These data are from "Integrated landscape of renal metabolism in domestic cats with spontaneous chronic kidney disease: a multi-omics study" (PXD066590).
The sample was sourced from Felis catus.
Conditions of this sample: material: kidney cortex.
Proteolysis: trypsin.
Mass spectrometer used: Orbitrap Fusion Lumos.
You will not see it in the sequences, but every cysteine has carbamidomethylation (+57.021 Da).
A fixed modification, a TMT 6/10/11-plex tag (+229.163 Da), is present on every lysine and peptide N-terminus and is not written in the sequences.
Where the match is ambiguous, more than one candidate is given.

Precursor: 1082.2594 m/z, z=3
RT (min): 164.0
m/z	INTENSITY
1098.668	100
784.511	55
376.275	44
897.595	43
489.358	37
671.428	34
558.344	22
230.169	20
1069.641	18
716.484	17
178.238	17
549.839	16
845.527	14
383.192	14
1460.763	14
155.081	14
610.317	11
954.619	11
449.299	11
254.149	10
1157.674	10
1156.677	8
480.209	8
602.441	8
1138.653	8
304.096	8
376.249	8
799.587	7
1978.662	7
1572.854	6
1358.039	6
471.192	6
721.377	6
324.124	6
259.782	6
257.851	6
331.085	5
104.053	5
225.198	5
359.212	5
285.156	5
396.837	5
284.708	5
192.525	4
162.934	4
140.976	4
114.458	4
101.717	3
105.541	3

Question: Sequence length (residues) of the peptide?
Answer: The peptide has 27 residues.

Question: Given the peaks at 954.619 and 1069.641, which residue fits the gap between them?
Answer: The gap is 115.022, which matches aspartate (D), residue mass 115.027.

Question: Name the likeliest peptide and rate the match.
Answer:
- TNILLLGDSMGDLTMADGVPGVENILK (confidence 0.99)

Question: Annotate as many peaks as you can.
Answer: [(1098.668, "y8"), (784.511, "b5"), (376.275, "y1"), (897.595, "b6"), (489.358, "y2"), (671.428, "b4"), (558.344, "b3"), (230.169, "tag ion"), (1069.641, "b8"), (716.484, "y4"), (549.839, "y8++"), (845.527, "y5"), (383.192, "internal PGVE"), (155.081, "internal PG"), (610.317, "internal PGVENI"), (954.619, "b7"), (254.149, "internal GVP"), (1157.674, "b9 iso1"), (1156.677, "b9"), (602.441, "y3"), (1138.653, "b9-H2O"), (304.096, "internal MGD"), (1572.854, "b13"), (104.053, "imm(M)")]

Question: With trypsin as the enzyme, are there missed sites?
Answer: No, none.

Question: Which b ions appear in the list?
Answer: b3, b4, b5, b6, b7, b8, b9 and b13.

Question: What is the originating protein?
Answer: 5'-nucleotidase (NT5C3A, A0ABI8A2J0), residues 274 to 300.